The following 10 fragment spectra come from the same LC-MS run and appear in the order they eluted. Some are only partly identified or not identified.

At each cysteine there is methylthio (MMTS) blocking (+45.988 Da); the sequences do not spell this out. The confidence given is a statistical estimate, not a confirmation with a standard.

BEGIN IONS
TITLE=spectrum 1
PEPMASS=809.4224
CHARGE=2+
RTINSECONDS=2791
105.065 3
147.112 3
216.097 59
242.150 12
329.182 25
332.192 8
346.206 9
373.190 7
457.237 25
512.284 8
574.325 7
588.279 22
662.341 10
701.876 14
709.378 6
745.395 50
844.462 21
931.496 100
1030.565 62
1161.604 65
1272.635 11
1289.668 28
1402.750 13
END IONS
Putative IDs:
#1 SQLQMVSVGNK[+114.0429]GQK - strong
Elemental formula: C66H116N22O23S
Monoisotopic mass: 1616.8304 Da
Residues the ladder does not order: S1-Q2, G9-N10, G12-Q13
Ion assignments: 147.112 (y_1), 216.097 (b_2), 242.150 (internal QL), 329.182 (b_3), 332.192 (y_3), 373.190 (internal LQM), 457.237 (b_4), 574.325 (y_4), 588.279 (b_5), 701.876 (y_12++), 745.395 (y_6), 844.462 (y_7), 931.496 (y_8), 1030.565 (y_9), 1161.604 (y_10), 1272.635 (y_11-NH3), 1289.668 (y_11), 1402.750 (y_12)

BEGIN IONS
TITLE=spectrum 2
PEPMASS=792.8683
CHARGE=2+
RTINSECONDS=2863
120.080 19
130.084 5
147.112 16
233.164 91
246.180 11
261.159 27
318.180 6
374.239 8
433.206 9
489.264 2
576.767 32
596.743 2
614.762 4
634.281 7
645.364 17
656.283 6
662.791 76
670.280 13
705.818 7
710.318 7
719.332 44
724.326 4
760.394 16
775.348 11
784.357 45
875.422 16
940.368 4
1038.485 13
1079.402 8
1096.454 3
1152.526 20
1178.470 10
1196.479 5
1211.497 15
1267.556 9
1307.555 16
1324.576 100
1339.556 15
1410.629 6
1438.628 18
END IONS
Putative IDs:
#1 FIGDNYDDRDQVK - very strong
Elemental formula: C68H101N19O25
Monoisotopic mass: 1583.7216 Da
Specificity: one end was not made by the enzyme
Residues the ladder does not order: none
Ion assignments: 120.080 (Imm-F), 130.084 (y_1-NH3), 147.112 (y_1), 233.164 (a_2), 246.180 (y_2), 261.159 (b_2), 318.180 (b_3), 374.239 (y_3), 433.206 (b_4), 489.264 (y_4), 576.767 (y_9++), 634.281 (y_10++), 645.364 (y_5), 662.791 (y_11++), 670.280 (b_11++), 710.318 (b_6), 719.332 (y_12++), 760.394 (y_6), 784.357 (precursor-NH3++), 875.422 (y_7), 940.368 (b_8), 1038.485 (y_8), 1152.526 (y_9), 1211.497 (b_10), 1267.556 (y_10), 1307.555 (y_11-NH3), 1324.576 (y_11), 1339.556 (b_11), 1410.629 (a_12), 1438.628 (b_12)

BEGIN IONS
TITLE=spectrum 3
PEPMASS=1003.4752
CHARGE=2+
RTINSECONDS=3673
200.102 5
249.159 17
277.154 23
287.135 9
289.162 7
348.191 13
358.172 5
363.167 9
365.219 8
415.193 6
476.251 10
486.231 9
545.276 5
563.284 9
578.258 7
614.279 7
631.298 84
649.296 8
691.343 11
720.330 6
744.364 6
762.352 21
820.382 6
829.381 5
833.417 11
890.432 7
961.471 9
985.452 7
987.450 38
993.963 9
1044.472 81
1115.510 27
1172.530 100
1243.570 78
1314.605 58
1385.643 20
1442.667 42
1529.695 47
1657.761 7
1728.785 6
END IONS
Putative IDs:
#1 VYTQAGAAAGAGPQMPNMNR as its M+1 isotope - very strong
Elemental formula: C83H133N27O27S2
Monoisotopic mass: 2003.9306 Da
Residues the ladder does not order: V1-A5, P13-M15, P16-M18, N19-R20
Ion assignments: 200.102 (internal QA), 289.162 (y_2), 358.172 (internal TQAG), 545.276 (b_5-H2O), 563.284 (b_5), 578.258 (y_11-NH3++), 631.298 (y_5), 649.296 (y_13-NH3++), 691.343 (b_7), 744.364 (b_8-H2O), 833.417 (b_9), 890.432 (b_10), 961.471 (b_11), 987.450 (y_8), 993.963 (precursor-H2O++), 1044.472 (y_9), 1115.510 (y_10), 1172.530 (y_11), 1243.570 (y_12), 1314.605 (y_13), 1385.643 (y_14), 1442.667 (y_15)

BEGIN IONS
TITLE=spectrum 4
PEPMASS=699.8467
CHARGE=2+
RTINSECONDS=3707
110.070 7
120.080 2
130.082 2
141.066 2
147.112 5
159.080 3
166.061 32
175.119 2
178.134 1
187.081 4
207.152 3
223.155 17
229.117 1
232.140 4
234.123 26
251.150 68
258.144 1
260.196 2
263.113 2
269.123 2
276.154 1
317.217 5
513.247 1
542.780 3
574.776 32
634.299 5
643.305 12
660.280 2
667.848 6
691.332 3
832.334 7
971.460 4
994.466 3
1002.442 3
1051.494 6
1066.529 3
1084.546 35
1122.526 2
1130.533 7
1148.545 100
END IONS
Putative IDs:
#1 IHPGNM[+15.9949]LMGN[+0.9840]GLK - moderate
#2 IHPGN[+0.9840]MLM[+15.9949]GNGLK - very weak
#3 IHPGN[+0.9840]M[+15.9949]LMGNGLK - very weak
The fragments leave the site open.
Ion assignments (top candidate): 110.070 (Imm-H), 147.112 (y_1), 223.155 (a_2), 251.150 (b_2), 260.196 (y_2), 269.123 (internal PGN), 317.217 (y_3), 574.776 (y_11++), 643.305 (y_12++), 660.280 (internal PGNM[+15.9949]LM), 667.848 (precursor-CH4SO++), 691.332 (precursor-NH3++), 994.466 (y_9), 1051.494 (y_10), 1084.546 (y_11-CH4SO), 1148.545 (y_11)

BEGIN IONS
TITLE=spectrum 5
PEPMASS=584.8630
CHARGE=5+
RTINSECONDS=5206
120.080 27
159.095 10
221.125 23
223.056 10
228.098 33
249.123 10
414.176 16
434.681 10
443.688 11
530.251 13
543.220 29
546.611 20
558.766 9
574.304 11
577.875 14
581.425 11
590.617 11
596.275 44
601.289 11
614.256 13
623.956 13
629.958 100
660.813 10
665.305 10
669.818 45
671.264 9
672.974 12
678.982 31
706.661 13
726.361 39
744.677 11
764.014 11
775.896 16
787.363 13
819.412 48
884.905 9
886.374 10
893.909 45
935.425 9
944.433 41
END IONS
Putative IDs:
#1 [+26.0157]-SNWEAGNTFTCSVLHEGLHNHHTEK - strong
Monoisotopic mass: 2919.2817 Da
Residues the ladder does not order: S1-N2, G6-T8, E16-K25
Ion assignments: 120.080 (Imm-F), 228.098 (b_2), 249.123 (y_4-NH3++), 414.176 (b_3), 543.220 (b_4), 546.611 (y_14+++), 596.275 (y_15+++), 601.289 (y_10++), 614.256 (b_5), 629.958 (y_16+++), 660.813 (y_11-H2O++), 669.818 (y_11++), 678.982 (y_17+++), 726.361 (y_12++), 775.896 (y_13++), 819.412 (y_14++), 884.905 (y_15-H2O++), 886.374 (b_8), 893.909 (y_15++), 935.425 (y_16-H2O++), 944.433 (y_16++)

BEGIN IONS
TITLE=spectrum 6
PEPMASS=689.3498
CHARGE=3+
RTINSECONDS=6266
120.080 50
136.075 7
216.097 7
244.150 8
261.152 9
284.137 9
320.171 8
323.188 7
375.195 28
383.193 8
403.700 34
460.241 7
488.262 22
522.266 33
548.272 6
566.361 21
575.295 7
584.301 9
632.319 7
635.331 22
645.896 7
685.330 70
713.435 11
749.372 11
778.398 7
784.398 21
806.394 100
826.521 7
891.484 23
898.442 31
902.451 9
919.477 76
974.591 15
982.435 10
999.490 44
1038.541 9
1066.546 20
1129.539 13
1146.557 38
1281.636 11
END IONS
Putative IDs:
#1 RYPAFNGLFTNVYFNNK as its M+1 isotope - very strong
Elemental formula: C98H137N25O25
Monoisotopic mass: 2064.0217 Da
Residues the ladder does not order: R1-Y2, P3-A4, N15-K17
Ion assignments: 120.080 (Imm-F), 136.075 (Imm-Y), 216.097 (internal TN), 320.171 (b_2), 375.195 (y_3), 403.700 (b_7++), 460.241 (b_8++), 488.262 (b_4), 522.266 (y_4), 575.295 (b_10-H2O++), 584.301 (b_10++), 632.319 (b_11-H2O++), 635.331 (b_5), 685.330 (y_5), 749.372 (b_6), 778.398 (a_7), 784.398 (y_6), 806.394 (b_7), 891.484 (a_8), 898.442 (y_7), 902.451 (b_8-NH3), 919.477 (b_8), 999.490 (y_8), 1066.546 (b_9), 1129.539 (y_9-NH3), 1146.557 (y_9), 1281.636 (b_11)

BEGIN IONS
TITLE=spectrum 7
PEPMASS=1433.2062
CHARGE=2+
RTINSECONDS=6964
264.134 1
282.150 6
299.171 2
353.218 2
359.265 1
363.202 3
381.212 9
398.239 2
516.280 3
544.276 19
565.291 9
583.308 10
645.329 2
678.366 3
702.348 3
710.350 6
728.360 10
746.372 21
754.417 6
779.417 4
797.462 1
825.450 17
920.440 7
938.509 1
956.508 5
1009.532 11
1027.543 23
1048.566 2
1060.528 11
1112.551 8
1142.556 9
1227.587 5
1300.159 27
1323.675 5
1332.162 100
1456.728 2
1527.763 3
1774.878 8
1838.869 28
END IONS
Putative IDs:
#1 TTPPSVYPLAPGSAAQTNSM[+15.9949]VTLGCLVK - very weak
#2 TTPPSVYPLAP[+15.9949]GSAAQTNSMVTLGCLVK - very weak
The fragments leave the site open.
Ion assignments (top candidate): 359.265 (y_3), 381.212 (internal PPSV), 544.276 (internal PPSVY), 583.308 (b_6), 678.366 (y_6), 728.360 (b_7-H2O), 746.372 (b_7), 779.417 (y_7), 956.508 (b_9), 1009.532 (b_10-H2O), 1027.543 (b_10), 1060.528 (y_21++), 1112.551 (y_10), 1300.159 (y_26-CH4SO++), 1332.162 (y_26++), 1774.878 (y_18-CH4SO), 1838.869 (y_18)

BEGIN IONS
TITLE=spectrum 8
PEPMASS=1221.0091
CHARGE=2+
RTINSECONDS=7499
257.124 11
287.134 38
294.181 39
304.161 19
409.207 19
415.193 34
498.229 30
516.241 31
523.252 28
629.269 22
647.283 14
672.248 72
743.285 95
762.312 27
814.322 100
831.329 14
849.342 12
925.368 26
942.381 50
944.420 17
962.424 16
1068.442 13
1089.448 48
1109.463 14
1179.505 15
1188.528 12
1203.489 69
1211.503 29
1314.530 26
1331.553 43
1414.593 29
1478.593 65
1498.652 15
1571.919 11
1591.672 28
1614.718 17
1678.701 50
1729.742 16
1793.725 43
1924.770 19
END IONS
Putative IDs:
#1 TGQQTMDSLM[+15.9949]QNFQAACNDFK as its M+1 isotope - very strong
Elemental formula: C99H154N28O36S4
Monoisotopic mass: 2438.9963 Da
Residues the ladder does not order: T1-Q3, F20-K21
Ion assignments: 257.124 (internal QQ), 287.134 (b_3), 294.181 (y_2), 409.207 (y_3), 415.193 (b_4), 498.229 (b_5-H2O), 516.241 (b_5), 523.252 (y_4), 629.269 (b_6-H2O), 647.283 (b_6), 672.248 (y_5), 743.285 (y_6), 762.312 (b_7), 814.322 (y_7), 831.329 (b_8-H2O), 849.342 (b_8), 942.381 (y_8), 944.420 (b_9-H2O), 962.424 (b_9), 1068.442 (y_18-H2O++), 1089.448 (y_9), 1109.463 (b_10), 1203.489 (y_10), 1211.503 (precursor-H2O++), 1314.530 (y_11-NH3), 1331.553 (y_11), 1414.593 (y_12-CH4SO), 1478.593 (y_12), 1591.672 (y_13), 1678.701 (y_14), 1729.742 (y_15-CH4SO), 1793.725 (y_15), 1924.770 (y_16)

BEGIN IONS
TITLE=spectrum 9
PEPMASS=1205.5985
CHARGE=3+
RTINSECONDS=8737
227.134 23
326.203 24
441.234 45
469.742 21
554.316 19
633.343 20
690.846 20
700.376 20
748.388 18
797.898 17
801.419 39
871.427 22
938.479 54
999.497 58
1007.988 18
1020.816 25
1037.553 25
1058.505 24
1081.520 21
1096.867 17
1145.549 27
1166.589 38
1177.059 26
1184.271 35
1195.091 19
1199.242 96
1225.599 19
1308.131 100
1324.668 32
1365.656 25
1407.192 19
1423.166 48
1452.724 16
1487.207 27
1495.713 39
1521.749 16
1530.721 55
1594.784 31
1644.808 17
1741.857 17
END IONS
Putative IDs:
#1 M[+15.9949]FQTRPHLPSYATSQSAYRTQFHNKAGSETR as its M+1 isotope - very weak
#2 MFQTRPH[+15.9949]LPSYATSQSAYRTQFHNKAGSETR as its M+1 isotope - very weak
#3 MFQTRP[+15.9949]HLPSYATSQSAYRTQFHNKAGSETR as its M+1 isotope - very weak
#4 MFQTRPHLP[+15.9949]SYATSQSAYRTQFHNKAGSETR as its M+1 isotope - very weak
The fragments leave the site open.
Ion assignments (top candidate): 748.388 (y_7), 999.497 (y_9), 1199.242 (precursor-H2O+++), 1225.599 (b_21-H2O++), 1308.131 (b_22++)

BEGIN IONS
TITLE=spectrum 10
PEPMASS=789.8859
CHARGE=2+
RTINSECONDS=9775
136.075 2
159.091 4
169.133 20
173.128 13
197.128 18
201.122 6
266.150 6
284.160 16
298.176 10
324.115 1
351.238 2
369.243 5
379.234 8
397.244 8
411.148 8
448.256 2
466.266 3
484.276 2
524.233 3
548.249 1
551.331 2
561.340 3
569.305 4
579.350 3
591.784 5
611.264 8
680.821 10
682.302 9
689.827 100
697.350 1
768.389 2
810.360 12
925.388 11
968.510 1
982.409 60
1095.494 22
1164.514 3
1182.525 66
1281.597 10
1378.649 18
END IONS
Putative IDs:
#1 SLPVSLGDQASISCR - very strong
Elemental formula: C64H111N19O23S2
Monoisotopic mass: 1577.7542 Da
Specificity: one end was not made by the enzyme
Residues the ladder does not order: S1-L2, C14-R15
Ion assignments: 169.133 (internal PV-CO), 173.128 (a_2), 197.128 (internal PV), 201.122 (b_2), 266.150 (internal PVS-H2O), 284.160 (internal PVS), 298.176 (b_3), 324.115 (y_2), 379.234 (b_4-H2O), 397.244 (b_4), 411.148 (y_3), 466.266 (b_5-H2O), 484.276 (b_5), 524.233 (y_4), 548.249 (y_10++), 579.350 (b_6-H2O), 611.264 (y_5), 680.821 (y_13-H2O++), 682.302 (y_6), 689.827 (y_13++), 810.360 (y_7), 925.388 (y_8), 968.510 (b_10), 982.409 (y_9), 1095.494 (y_10), 1164.514 (y_11-H2O), 1182.525 (y_11), 1281.597 (y_12), 1378.649 (y_13)

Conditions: Proteolytic enzyme: trypsin. For these measurements the instrument was LTQ Orbitrap Elite.